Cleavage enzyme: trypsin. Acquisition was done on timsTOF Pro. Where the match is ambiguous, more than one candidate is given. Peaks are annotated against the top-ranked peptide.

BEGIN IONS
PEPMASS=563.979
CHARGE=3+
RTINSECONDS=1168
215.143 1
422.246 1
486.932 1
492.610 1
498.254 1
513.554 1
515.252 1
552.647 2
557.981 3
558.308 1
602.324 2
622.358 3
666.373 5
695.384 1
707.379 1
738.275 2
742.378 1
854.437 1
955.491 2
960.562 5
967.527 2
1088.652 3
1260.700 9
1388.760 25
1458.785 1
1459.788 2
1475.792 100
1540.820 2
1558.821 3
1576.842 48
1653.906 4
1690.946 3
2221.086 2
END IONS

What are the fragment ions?
422.246 = y3; 622.358 = y5; 960.562 = y8; 1088.652 = y9; 1260.700 = y11; 666.373 = y12^2+; 1388.760 = y13; 1475.792 = y14; 1576.842 = y15; 215.143 = b2; 955.491 = b10; 1558.821 = y15-18; 557.981 = precursor-18^3+; 558.308 = precursor-17^3+

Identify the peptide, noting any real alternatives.
ITSGAGDKPQITVQFK (0.99)

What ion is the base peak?
What appears at m/z 1475.792 is y14, namely the last 14 residues (SGAGDKPQITVQFK), charge 1+.

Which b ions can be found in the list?
b2 and b10.